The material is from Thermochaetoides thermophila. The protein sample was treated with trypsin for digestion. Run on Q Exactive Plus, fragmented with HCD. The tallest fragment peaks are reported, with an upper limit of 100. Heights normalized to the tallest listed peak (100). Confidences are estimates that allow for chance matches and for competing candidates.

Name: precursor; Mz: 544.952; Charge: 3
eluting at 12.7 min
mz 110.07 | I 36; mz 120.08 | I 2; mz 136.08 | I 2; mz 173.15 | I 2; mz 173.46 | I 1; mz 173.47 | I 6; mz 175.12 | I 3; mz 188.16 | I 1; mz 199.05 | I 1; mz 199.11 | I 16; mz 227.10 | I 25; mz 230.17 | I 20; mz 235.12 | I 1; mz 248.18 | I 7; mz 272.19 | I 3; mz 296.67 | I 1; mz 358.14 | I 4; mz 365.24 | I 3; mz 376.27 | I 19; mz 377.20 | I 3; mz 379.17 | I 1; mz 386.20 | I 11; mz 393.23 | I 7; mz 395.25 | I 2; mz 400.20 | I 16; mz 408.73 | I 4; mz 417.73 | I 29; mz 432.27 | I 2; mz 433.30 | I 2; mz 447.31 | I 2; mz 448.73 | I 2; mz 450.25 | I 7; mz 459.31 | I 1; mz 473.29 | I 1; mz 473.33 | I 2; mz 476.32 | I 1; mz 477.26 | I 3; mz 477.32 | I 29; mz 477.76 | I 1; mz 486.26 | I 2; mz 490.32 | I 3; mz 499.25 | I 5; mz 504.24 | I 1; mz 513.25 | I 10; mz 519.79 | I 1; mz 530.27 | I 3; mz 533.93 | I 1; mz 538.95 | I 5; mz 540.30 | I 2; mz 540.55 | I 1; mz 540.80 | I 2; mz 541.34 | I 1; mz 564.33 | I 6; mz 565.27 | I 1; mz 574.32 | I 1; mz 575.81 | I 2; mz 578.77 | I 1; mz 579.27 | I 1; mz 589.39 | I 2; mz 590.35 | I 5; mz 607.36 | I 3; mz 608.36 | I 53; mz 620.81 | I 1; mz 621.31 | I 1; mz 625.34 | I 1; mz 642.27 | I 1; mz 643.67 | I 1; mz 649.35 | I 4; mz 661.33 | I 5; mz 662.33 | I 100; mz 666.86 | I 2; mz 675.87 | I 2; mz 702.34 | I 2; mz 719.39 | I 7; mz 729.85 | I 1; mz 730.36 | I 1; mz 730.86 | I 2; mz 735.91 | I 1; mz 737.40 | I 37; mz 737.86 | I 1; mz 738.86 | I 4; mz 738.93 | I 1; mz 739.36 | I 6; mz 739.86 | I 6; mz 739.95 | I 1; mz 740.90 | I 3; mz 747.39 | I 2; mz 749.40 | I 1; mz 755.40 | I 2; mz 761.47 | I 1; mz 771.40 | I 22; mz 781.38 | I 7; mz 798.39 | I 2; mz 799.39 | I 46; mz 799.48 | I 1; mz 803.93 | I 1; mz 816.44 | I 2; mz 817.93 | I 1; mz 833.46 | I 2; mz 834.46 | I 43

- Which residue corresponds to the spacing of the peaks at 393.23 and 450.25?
  The gap amounts to 57.02; the matching residue is glycine (G) at residue mass 57.02.

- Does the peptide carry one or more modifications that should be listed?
  Yes, this peptide has a TMT 6/10/11-plex tag on the N-terminus and a TMT 6/10/11-plex tag on K10.

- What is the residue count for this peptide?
  10 residues in total.

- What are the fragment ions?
  m/z 376.27: y1+
m/z 477.32: y2+
m/z 608.36: y3+
m/z 737.40: y4+
m/z 834.46: y5+
m/z 417.73: y5++
m/z 486.26: y6++
m/z 620.81: y9++
m/z 393.23: b1+
m/z 450.25: b2+
m/z 662.33: b4+
m/z 799.39: b5+
m/z 400.20: b5++
m/z 448.73: b6++
m/z 513.25: b7++
m/z 578.77: b8++
m/z 459.31: y2-H2O+
m/z 590.35: y3-H2O+
m/z 719.39: y4-H2O+
m/z 816.44: y5-H2O+
m/z 408.73: y5-H2O++
m/z 781.38: b5-H2O+
m/z 504.24: b7-H2O++
m/z 365.24: a1+
m/z 771.40: a5+
m/z 538.95: parent-H2O+++
m/z 199.11: PE-CO internal
m/z 227.10: PE internal
m/z 235.12: HP internal
m/z 358.14: PEM internal
m/z 110.07: imm(H)
m/z 136.08: imm(Y)
m/z 230.17: tag ion
m/z 579.27: b8++ 13C
m/z 621.31: y9++ 13C

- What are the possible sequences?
  1. [+229.1629]-YGPDHPEMTK[+229.1629], 99%

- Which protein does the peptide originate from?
  GPI ethanolamine phosphate transferase 3-like protein (CTHT_0023260, G0S4R5, Chaetomium thermophilum), residues 309 to 318.